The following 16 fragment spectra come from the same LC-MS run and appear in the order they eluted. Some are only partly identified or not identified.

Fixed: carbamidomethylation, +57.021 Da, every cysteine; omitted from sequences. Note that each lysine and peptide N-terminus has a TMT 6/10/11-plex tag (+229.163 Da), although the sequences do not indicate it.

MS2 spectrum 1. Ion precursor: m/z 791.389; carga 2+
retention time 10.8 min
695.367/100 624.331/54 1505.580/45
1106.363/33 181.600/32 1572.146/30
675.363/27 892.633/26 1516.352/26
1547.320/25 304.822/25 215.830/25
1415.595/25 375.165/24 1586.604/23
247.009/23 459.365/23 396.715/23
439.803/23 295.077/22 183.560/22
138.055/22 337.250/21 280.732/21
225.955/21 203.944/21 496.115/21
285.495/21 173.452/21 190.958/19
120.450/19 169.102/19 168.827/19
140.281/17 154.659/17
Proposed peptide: EHQAPPQPSSSTS - uncertain
Identified fragments:
  695.37 b4
  624.33 b3

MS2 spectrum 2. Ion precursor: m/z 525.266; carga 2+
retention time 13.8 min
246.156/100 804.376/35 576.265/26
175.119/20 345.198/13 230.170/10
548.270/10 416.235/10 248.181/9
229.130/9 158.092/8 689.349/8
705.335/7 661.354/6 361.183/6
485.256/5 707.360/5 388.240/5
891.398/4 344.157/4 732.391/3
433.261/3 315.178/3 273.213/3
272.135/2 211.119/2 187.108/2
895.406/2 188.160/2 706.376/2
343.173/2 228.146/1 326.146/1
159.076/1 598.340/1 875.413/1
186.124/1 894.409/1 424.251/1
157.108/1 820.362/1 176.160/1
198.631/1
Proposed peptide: M[+15.9949]PSQDAR - uncertain
Identified fragments:
  246.16 y2
  804.38 b5
  175.12 y1
  230.17 tag ion
  229.13 y2-NH3
  158.09 y1-NH3
  689.35 b4
  661.35 a4
  361.18 y3
  344.16 y3-NH3
  343.17 y3-H2O
  228.15 y2-H2O
  875.41 b6
  157.11 y1-H2O

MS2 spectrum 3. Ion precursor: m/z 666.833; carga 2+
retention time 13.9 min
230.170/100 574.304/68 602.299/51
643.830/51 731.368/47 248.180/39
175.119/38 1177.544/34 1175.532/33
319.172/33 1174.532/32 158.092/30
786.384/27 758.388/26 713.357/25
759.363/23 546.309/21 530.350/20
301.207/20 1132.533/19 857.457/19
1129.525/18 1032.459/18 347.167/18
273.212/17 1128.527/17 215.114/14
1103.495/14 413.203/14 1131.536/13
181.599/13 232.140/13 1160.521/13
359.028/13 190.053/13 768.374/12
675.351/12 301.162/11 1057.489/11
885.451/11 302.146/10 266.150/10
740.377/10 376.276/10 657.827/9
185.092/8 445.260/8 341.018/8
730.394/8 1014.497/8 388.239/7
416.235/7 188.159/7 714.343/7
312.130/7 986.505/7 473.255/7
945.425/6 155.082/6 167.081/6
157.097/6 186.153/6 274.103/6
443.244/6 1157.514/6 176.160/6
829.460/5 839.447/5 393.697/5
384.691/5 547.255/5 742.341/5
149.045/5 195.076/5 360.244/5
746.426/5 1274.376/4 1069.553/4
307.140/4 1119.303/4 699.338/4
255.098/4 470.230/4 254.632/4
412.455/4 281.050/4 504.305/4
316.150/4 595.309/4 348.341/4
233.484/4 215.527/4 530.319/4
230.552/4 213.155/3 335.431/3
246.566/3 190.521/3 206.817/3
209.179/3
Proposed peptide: ADEDVEAAQR - outside chance
Identified fragments:
  230.17 tag ion
  175.12 y1
  158.09 y1-NH3
  759.36 b5
  301.21 b1
  1032.46 y9
  273.21 a1
  657.83 p-H2O^2
  388.24 a2
  416.24 b2

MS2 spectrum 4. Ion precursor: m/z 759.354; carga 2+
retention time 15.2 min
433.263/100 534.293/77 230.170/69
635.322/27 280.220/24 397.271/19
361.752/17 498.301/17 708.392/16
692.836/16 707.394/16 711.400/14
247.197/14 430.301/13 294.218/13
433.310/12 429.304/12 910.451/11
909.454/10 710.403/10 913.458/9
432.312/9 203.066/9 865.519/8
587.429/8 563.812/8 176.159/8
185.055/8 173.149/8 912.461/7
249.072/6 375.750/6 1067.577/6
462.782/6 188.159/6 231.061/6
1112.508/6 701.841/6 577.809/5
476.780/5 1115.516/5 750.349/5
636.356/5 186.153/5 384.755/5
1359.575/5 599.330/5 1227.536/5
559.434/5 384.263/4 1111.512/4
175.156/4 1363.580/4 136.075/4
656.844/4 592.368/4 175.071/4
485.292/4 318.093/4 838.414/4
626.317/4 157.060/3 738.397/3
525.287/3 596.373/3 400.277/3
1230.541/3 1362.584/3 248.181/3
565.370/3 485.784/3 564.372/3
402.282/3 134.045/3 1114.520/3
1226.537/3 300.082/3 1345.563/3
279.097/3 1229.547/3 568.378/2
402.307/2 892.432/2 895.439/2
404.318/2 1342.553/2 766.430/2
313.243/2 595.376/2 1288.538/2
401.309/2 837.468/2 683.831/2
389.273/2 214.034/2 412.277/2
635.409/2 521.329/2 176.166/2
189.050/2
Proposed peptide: KYDSDSDDD - probable
Identified fragments:
  534.29 b5^2
  230.17 tag ion
  635.32 b7^2
  692.84 b8^2
  865.52 b3
  587.43 b1
  249.07 y2
  1067.58 b5
  231.06 y2-H2O
  577.81 b6^2
  476.78 b4^2
  750.35 p-H2O^2
  559.43 a1
  136.08 Y immonium
  318.09 internal-DSD
  626.32 b7-H2O^2
  525.29 b5-H2O^2
  134.05 y1
  300.08 internal-DSD-H2O
  683.83 b8-H2O^2

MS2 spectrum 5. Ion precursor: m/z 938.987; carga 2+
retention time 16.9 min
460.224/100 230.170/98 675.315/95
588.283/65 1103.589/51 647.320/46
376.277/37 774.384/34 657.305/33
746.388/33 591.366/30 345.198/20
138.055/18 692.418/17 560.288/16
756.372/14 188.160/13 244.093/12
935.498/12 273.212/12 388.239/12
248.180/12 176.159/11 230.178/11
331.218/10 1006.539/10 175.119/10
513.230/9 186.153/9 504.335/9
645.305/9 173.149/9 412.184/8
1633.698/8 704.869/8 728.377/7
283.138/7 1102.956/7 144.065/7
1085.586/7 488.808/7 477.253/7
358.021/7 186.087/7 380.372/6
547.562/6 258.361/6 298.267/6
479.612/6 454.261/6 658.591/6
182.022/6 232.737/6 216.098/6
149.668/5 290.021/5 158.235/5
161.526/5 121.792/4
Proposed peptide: DDQSVPANETSQK - secure
Identified fragments:
  460.22 b2
  230.17 tag ion
  675.32 b4
  588.28 b3
  1103.59 y8
  647.32 a4
  376.28 y1
  774.38 b5
  657.31 b4-H2O
  746.39 a5
  591.37 y3
  345.20 b1
  692.42 y4
  560.29 a3
  756.37 b5-H2O
  244.09 internal-DQ
  935.50 y6
  1006.54 y7
  513.23 internal-PANET
  504.34 y2
  412.18 internal-PANE
  283.14 internal-PAN
  1085.59 y8-H2O
  186.09 internal-AN
  216.10 internal-QS

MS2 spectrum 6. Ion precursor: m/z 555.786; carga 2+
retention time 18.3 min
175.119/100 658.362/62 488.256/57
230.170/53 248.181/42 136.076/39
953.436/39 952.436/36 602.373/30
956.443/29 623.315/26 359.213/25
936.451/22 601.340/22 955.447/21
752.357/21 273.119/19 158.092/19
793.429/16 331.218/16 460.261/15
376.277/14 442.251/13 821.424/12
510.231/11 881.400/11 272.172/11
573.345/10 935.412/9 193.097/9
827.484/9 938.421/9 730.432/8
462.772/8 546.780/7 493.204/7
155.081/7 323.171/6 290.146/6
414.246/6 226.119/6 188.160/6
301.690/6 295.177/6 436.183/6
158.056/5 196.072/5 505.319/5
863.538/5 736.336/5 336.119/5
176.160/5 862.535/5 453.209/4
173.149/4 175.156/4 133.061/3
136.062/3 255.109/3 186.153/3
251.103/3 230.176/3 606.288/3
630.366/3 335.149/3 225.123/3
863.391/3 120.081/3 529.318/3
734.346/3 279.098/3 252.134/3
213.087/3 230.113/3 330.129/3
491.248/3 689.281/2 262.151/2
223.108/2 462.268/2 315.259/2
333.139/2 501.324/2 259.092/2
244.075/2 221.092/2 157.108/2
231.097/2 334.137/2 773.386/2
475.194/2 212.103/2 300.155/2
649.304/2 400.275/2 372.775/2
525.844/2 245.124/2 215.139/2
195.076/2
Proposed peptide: EELGYDR - secure
Identified fragments:
  175.12 y1
  658.36 b4
  488.26 b2
  230.17 tag ion
  136.08 Y immonium
  623.32 y5
  359.21 b1
  936.45 b6
  601.34 b3
  752.36 y6
  273.12 y2-NH3
  158.09 y1-NH3
  793.43 a5
  331.22 a1
  460.26 a2
  821.42 b5
  510.23 y4
  573.35 a3
  193.10 internal-GY-CO
  546.78 p-H2O^2
  493.20 y4-NH3
  290.15 y2
  436.18 y3-NH3
  336.12 internal-GYD
  453.21 y3
  251.10 internal-YD-CO
  606.29 y5-NH3
  630.37 a4
  734.35 y6-H2O
  279.10 internal-YD
  221.09 internal-GY
  157.11 y1-H2O
  300.16 internal-ELG

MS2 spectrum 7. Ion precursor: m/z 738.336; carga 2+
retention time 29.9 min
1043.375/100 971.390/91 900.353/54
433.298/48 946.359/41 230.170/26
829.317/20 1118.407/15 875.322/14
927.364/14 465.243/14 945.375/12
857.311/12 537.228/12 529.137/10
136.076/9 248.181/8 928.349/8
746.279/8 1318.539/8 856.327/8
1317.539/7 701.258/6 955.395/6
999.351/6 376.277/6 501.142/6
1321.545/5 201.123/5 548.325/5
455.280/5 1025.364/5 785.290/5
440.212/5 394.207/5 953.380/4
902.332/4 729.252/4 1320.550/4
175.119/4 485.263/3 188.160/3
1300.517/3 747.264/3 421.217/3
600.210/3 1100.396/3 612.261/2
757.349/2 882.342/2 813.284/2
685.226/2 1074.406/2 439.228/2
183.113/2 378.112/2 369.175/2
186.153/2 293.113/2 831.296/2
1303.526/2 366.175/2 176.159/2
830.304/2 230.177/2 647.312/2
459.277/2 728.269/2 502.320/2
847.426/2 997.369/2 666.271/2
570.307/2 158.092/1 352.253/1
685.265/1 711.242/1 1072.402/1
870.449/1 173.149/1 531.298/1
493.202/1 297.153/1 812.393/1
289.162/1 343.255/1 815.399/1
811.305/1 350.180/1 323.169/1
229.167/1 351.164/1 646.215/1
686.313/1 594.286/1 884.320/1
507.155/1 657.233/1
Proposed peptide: unassigned

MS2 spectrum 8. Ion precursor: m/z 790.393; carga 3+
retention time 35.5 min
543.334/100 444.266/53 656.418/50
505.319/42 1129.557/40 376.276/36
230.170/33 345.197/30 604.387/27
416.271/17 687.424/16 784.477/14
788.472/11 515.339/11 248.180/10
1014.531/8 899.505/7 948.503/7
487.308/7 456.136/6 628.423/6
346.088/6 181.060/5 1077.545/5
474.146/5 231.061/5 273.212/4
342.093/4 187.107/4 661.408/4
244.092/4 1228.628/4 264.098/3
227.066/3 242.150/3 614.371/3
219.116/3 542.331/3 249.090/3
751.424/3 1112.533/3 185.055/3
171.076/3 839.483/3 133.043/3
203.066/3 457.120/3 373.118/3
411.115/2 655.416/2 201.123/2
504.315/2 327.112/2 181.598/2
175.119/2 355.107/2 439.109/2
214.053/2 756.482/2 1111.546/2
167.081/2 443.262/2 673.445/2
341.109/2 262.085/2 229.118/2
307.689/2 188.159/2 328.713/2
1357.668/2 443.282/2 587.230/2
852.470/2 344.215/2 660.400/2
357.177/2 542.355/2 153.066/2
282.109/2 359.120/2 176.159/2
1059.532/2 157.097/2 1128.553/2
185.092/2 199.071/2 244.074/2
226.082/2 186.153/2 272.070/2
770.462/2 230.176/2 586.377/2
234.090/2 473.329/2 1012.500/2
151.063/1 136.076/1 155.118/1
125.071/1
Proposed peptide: DVVIQDDDVECTM[+15.9949]VEK - secure
Identified fragments:
  543.33 b3
  444.27 b2
  656.42 b4
  505.32 y2
  1129.56 b8
  376.28 y1
  230.17 tag ion
  345.20 b1
  604.39 y3
  416.27 a2
  687.42 y4-CH4SO
  784.48 b5
  788.47 y5-CH4SO
  515.34 a3
  1014.53 b7
  899.51 b6
  948.50 y6-CH4SO
  487.31 y2-H2O
  628.42 a4
  346.09 internal-DDD
  1077.55 y7-CH4SO
  474.15 internal-QDDD
  231.06 internal-DD
  244.09 internal-QD
  1228.63 b9
  242.15 internal-IQ
  249.09 internal-TM[+15.9949]
  751.42 y4
  1112.53 b8-NH3
  133.04 C(cam) immonium
  203.07 internal-DD-CO
  201.12 internal-VE-CO
  756.48 a5
  1111.55 b8-H2O
  262.09 internal-CT
  229.12 internal-VE
  1357.67 b10
  852.47 y5
  357.18 internal-IQD
  359.12 internal-QDD
  244.07 internal-CT-H2O
  586.38 y3-H2O
  234.09 internal-CT-CO
  1012.50 y6

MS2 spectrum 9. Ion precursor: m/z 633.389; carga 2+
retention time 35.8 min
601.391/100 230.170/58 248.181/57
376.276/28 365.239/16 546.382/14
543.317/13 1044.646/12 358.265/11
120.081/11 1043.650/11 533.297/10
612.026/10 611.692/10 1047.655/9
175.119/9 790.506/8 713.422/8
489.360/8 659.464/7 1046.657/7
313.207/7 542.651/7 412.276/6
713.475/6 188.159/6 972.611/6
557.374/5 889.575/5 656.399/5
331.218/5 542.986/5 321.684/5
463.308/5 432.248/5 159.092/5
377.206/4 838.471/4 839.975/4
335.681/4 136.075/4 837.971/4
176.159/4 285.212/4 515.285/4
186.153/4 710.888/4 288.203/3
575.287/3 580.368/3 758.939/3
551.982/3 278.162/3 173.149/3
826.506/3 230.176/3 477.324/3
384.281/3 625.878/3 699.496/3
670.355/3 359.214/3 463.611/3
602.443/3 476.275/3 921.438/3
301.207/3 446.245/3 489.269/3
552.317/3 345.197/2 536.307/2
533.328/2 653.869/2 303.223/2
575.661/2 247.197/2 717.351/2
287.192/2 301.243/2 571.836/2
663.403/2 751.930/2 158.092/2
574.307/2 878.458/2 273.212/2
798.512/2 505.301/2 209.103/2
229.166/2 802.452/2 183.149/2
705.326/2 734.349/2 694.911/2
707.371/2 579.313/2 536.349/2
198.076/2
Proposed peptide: M[+15.9949]VMLGLK - probable
Identified fragments:
  601.39 p-CH4SO^2
  230.17 tag ion
  376.28 y1
  546.38 y3
  543.32 b3-CH4SO
  358.27 y1-H2O
  790.51 y5
  713.42 b5-CH4SO
  489.36 y2
  659.46 y4
  412.28 b2-CH4SO
  889.58 y6
  656.40 b4-CH4SO
  377.21 b1
  826.51 b6-CH4SO
  476.28 b2

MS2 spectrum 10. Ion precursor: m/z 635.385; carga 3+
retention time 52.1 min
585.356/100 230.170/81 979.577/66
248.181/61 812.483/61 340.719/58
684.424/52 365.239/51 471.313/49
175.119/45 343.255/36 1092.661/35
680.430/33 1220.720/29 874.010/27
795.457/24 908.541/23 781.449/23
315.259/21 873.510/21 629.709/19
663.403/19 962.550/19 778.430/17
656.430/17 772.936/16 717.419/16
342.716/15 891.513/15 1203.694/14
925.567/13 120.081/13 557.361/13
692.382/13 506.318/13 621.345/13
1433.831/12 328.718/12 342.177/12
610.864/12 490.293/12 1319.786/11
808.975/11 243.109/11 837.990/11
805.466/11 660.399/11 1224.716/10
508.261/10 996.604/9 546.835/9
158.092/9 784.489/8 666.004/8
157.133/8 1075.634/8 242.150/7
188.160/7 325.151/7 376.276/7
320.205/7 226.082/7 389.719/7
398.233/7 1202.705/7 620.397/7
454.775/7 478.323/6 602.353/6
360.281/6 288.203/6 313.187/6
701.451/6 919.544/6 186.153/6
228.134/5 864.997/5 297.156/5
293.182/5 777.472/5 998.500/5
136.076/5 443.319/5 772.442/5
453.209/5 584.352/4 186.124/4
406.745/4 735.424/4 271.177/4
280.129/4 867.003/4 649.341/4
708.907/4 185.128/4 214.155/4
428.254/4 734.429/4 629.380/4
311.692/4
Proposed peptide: NIQVQNMKNK - outside chance / INQVQNMKNK - outside chance
Identified fragments, taking the likeliest candidate:
  585.36 b3
  230.17 tag ion
  812.48 b5
  684.42 b4
  1092.66 y5
  1220.72 y6
  795.46 b5-NH3
  629.71 p-NH3^3
  656.43 a4
  1203.69 y6-NH3
  557.36 a3
  342.18 internal-VQN
  610.86 y6^2
  1319.79 y7
  660.40 y7^2
  546.84 y5^2
  784.49 a5
  1075.63 y5-NH3
  376.28 y1
  602.35 y6-NH3^2
  629.38 p-H2O^3

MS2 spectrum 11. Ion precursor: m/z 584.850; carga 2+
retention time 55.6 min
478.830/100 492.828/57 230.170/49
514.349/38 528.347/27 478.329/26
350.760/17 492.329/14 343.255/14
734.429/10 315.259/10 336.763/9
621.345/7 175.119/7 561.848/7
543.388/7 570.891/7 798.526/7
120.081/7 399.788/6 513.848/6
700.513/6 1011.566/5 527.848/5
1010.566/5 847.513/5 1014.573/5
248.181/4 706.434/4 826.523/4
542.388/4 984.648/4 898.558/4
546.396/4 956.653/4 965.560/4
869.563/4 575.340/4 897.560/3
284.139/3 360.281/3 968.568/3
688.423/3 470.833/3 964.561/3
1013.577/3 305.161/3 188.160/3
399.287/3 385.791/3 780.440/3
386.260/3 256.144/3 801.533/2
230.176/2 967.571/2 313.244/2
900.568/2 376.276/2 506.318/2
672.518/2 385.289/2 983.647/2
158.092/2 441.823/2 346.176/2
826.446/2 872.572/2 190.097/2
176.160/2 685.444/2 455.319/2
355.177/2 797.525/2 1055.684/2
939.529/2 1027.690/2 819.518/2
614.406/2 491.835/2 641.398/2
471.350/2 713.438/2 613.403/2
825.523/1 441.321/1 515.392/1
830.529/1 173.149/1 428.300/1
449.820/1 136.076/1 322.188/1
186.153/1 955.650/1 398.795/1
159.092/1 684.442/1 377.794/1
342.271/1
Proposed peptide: no peptide assigned

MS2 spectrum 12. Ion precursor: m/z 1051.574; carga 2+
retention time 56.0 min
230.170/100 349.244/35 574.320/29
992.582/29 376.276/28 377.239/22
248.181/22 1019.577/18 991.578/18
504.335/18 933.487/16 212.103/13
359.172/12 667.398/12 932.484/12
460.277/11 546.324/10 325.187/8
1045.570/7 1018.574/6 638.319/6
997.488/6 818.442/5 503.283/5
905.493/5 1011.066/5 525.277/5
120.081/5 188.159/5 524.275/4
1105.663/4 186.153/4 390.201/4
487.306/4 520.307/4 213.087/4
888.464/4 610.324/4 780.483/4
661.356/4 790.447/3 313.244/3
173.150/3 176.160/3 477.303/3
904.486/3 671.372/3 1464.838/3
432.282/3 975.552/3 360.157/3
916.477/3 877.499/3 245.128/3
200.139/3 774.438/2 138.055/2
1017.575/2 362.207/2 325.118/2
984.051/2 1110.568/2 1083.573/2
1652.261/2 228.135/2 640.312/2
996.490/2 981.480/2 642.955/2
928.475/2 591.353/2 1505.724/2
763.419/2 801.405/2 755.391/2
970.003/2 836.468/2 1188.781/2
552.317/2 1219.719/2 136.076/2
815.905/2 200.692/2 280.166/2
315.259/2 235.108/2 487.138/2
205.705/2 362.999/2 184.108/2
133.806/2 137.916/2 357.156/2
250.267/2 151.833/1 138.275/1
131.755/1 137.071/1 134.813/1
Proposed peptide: CIASLMSTTAFGLGSK - uncertain
Identified fragments:
  230.17 tag ion
  574.32 b3
  376.28 y1
  991.58 y8-H2O
  546.32 a3
  503.28 b2
  120.08 F immonium
  390.20 b1
  661.36 b4
  774.44 b5
  362.21 a1

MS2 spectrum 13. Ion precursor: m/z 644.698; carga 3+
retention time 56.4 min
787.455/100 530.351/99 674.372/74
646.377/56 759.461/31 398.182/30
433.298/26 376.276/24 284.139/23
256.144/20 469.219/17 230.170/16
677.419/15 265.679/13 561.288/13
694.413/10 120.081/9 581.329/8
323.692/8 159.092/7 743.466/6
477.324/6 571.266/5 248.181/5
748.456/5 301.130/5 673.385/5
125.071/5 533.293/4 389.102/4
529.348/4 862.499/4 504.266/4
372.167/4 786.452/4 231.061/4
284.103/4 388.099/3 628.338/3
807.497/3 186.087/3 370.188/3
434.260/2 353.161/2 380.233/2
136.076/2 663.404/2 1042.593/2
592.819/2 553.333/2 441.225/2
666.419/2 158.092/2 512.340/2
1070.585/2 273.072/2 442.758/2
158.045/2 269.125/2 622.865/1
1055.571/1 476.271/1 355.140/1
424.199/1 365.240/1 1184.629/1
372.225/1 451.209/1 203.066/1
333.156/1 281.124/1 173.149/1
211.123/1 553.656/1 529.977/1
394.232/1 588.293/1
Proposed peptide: unknown

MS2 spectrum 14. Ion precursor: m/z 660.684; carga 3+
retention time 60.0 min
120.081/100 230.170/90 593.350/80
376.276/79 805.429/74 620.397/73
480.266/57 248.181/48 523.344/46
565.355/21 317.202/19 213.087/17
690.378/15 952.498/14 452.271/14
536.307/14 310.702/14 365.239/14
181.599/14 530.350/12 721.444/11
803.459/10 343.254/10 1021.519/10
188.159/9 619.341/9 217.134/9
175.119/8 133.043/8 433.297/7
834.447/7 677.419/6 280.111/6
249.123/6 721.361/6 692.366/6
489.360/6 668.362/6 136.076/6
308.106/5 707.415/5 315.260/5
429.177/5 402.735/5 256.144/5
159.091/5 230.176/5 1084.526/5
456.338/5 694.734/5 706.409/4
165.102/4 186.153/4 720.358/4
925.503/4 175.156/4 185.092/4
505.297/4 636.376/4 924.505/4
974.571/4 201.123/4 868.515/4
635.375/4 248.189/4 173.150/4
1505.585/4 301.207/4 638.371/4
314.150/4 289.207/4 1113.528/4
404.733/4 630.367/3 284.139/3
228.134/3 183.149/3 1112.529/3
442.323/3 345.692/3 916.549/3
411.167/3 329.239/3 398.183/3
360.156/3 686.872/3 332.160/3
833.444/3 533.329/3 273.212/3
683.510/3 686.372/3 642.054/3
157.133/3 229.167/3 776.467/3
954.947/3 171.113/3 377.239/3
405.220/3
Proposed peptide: SYLPDFCFTPFK - secure
Identified fragments:
  120.08 F immonium
  230.17 tag ion
  593.35 b3
  376.28 y1
  805.43 b5
  620.40 y3
  480.27 b2
  523.34 y2
  565.36 a3
  317.20 b1
  213.09 internal-PD
  952.50 b6
  452.27 a2
  310.70 y3^2
  721.44 y4
  133.04 C(cam) immonium
  280.11 internal-FC-CO
  249.12 internal-FT
  136.08 Y immonium
  308.11 internal-FC
  925.50 a6+i
  185.09 internal-PD-CO
  924.51 a6
  868.52 y5
  289.21 a1
  1113.53 b7+i
  1112.53 b7
  360.16 internal-PDF

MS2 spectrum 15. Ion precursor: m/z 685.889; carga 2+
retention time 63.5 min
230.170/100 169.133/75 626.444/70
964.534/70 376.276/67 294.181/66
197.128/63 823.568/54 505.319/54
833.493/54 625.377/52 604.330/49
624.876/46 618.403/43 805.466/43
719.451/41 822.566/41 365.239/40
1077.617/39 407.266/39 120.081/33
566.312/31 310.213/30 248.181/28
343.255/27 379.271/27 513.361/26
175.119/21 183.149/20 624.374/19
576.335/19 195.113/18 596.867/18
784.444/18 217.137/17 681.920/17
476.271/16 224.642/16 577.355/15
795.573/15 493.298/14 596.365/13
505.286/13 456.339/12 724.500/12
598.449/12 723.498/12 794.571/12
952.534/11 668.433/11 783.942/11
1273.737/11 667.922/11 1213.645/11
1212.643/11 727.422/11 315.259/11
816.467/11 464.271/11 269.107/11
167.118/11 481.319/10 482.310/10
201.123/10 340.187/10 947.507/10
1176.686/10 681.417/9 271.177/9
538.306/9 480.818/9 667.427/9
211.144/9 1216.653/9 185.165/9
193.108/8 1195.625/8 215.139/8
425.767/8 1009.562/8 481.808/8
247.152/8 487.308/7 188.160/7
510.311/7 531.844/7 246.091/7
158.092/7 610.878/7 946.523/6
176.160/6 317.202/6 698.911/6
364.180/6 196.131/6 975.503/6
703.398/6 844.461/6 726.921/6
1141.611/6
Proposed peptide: SFLLDFMLR - uncertain / SFILDFMLR - outside chance
Identified fragments, taking the likeliest candidate:
  230.17 tag ion
  805.47 b5
  120.08 F immonium
  566.31 y4
  175.12 y1
  577.36 b3
  952.53 b6
  464.27 b2
  271.18 y2-NH3
  158.09 y1-NH3
  317.20 b1

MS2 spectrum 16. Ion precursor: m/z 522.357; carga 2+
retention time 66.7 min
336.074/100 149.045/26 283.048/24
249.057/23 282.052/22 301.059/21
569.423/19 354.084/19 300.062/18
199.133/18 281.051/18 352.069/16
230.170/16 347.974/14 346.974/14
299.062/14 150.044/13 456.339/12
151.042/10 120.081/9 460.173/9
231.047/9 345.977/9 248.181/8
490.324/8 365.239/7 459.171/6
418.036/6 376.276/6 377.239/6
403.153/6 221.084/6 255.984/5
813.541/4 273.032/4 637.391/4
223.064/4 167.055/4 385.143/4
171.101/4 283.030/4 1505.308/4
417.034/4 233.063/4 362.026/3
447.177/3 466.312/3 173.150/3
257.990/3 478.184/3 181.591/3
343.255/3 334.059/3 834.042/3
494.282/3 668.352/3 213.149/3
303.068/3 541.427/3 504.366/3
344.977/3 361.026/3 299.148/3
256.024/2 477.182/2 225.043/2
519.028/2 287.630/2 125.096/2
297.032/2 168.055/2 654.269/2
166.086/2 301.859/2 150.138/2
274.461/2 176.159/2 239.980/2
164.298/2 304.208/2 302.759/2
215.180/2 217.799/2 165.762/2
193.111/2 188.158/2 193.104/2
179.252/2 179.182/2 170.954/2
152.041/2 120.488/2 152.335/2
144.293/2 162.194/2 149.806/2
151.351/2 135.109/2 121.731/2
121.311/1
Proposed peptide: no reliable match

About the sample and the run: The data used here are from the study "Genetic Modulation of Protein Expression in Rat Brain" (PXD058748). Sample origin: Rattus norvegicus. Experimental condition: material: whole brain. Protein cleavage by trypsin. Instrument = Orbitrap Fusion; fragmentation = HCD.